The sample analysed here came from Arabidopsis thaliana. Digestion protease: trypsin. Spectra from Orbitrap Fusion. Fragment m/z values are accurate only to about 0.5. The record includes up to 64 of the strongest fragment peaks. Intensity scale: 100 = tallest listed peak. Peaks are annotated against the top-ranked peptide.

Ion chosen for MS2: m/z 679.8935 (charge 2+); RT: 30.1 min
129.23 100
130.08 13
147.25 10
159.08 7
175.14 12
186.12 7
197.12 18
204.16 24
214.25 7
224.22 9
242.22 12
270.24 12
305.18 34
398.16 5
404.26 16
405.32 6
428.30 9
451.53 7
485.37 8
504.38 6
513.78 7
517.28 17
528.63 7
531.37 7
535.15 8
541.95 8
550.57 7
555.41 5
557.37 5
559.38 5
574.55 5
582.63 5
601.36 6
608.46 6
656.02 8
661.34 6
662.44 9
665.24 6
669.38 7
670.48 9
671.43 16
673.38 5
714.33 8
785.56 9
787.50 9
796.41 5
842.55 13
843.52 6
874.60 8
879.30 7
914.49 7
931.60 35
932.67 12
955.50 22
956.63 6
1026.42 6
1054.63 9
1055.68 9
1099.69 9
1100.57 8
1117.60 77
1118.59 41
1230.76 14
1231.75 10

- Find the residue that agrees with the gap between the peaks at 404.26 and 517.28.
  The match is leucine or isoleucine (L/I): gap 113.02, residue mass 113.08.

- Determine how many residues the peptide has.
  Its length is 13 residues.

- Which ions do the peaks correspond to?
  129.23 [y1-H2O], 147.25 [y1], 159.08 [imm W], 186.12 [y2-H2O], 204.16 [y2], 214.25 [a2], 224.22 [b2-H2O], 242.22 [b2], 305.18 [y3], 404.26 [y4], 405.32 [y4 13C], 428.30 [b3], 485.37 [b4], 517.28 [y5], 555.41 [b5-NH3], 559.38 [y11++], 669.38 [b6-NH3], 673.38 [y7], 787.50 [y8], 842.55 [b8], 843.52 [b8 13C], 874.60 [y9], 914.49 [y10-NH3], 931.60 [y10], 932.67 [y10 13C], 955.50 [b9], 956.63 [b9 13C], 1054.63 [b10], 1099.69 [y11-H2O], 1117.60 [y11], 1118.59 [y11 13C], 1230.76 [y12], 1231.75 [y12 13C]

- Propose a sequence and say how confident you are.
  1) KIWGSNGVLVTGK (99%)

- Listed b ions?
  b2, b3, b4, b8, b9 and b10.